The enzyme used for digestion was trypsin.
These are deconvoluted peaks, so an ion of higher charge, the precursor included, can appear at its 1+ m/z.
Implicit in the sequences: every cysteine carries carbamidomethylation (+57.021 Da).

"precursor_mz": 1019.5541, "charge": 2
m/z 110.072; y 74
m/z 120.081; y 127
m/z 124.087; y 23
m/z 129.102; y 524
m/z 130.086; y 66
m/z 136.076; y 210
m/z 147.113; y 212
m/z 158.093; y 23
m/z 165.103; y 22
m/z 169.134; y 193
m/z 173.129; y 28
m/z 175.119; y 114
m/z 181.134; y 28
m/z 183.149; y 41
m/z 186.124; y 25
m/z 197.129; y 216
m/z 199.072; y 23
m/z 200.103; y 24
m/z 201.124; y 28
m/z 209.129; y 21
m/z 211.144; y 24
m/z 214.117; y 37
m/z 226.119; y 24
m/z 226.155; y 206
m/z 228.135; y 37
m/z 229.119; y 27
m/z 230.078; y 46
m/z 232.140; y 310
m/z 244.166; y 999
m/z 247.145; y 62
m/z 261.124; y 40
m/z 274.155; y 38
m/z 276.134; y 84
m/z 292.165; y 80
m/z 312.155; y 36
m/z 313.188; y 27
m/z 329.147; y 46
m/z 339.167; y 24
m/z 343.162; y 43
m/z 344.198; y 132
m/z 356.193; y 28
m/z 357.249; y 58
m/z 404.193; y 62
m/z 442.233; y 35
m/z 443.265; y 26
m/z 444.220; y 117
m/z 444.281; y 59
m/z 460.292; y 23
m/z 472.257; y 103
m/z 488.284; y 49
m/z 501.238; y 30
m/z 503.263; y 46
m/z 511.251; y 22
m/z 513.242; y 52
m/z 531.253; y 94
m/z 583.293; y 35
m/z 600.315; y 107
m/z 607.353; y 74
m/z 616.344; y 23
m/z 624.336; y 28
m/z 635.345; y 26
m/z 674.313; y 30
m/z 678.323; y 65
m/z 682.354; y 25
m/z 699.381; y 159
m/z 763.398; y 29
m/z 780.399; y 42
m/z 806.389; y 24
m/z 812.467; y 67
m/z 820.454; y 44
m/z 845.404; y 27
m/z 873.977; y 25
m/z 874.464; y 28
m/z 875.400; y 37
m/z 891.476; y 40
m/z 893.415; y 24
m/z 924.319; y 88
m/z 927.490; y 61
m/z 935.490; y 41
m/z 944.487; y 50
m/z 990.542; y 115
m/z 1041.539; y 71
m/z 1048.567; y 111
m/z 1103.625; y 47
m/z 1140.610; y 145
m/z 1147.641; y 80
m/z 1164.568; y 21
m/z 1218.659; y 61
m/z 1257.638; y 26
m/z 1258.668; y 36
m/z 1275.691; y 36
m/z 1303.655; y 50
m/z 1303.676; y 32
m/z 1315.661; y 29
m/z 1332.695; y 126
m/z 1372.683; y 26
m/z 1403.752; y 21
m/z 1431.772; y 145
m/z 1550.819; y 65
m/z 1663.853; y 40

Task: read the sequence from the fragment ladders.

Precursor: m/z 1019.5541; charge: 2+; neutral mass: 2037.094 Da.

y series from the C-terminal end, starting value H2O + H+ (19.018):
y1 147.113: +128.095 = K
y2 244.166: +97.053 = P
y3 357.249: +113.083 = L/I
y4 444.281: +87.032 = S
y5 607.353: +163.072 = Y
y7 820.454: +213.101 = a mass that would fit N + V
y8 935.490: +115.036 = D
y9 1048.567: +113.077 = L/I
y10 1147.641: +99.074 = V
y11 1275.691: +128.050 = Q
y12 1403.752: +128.061 = Q
y13 1550.819: +147.067 = F
MH+ exceeds the last y ion by 487.28, corresponding to a stretch that the mass alone does not identify

Reading the b ions from the N-terminus, with a proton (1.007) as the start:
b2 292.165: +291.158 = a mass that would fit K + Y
b4 488.284: +196.119 = a mass that would fit P + V
b5 635.345: +147.061 = F
b7 891.476: +256.131 = a gap consistent with Q + Q
b8 990.542: +99.066 = V
b9 1103.625: +113.083 = L/I
b10 1218.659: +115.034 = D
b11 1332.695: +114.036 = N
b12 1431.772: +99.077 = V

Partial sequence: <gap 291.158><gap 196.119>FQQVLDNVYSLPK. L is written for L/I.

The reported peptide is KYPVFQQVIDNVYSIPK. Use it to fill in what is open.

Gap 291.158 -> KY (291.158)
Gap 196.119 -> PV (196.121)
Peptide mass: 2037.094 Da (calculated).

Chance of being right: 99%
Fragment matches:
y1	147.113
y2	244.166
y3	357.249
y4	444.281
y5	607.353
y7	820.454
y8	935.490
y9	1048.567
y10	1147.641
y11	1275.691
y12	1403.752
y13	1550.819
y15++	873.977
b2	292.165
b4	488.284
b5	635.345
b7	891.476
b8	990.542
b9	1103.625
b10	1218.659
b11	1332.695
b12	1431.772
y1-H2O	129.102
y1-NH3	130.086
y2-H2O	226.155
y11-NH3	1258.668
b2-H2O	274.155
b11-NH3	1315.661
b14-H2O	1663.853
a4	460.292
PV-CO internal	169.134
SI-CO internal	173.129
IP-CO internal	183.149
NV-CO internal	186.124
PV internal	197.129
SI internal	201.124
IP internal	211.144
NV internal	214.117
QV internal	228.135
ID internal	229.119
DN internal	230.078
VF internal	247.145
YP internal	261.124
FQ internal	276.134
DNV internal	329.147
IDN internal	343.162
PVF internal	344.198
QQV internal	356.193
FQQ internal	404.193
VIDN internal	442.233
PVFQ internal	472.257
VFQQ internal	503.263
PVFQQ internal	600.315
PVFQQV internal	699.381
imm. F	120.081
imm. Y	136.076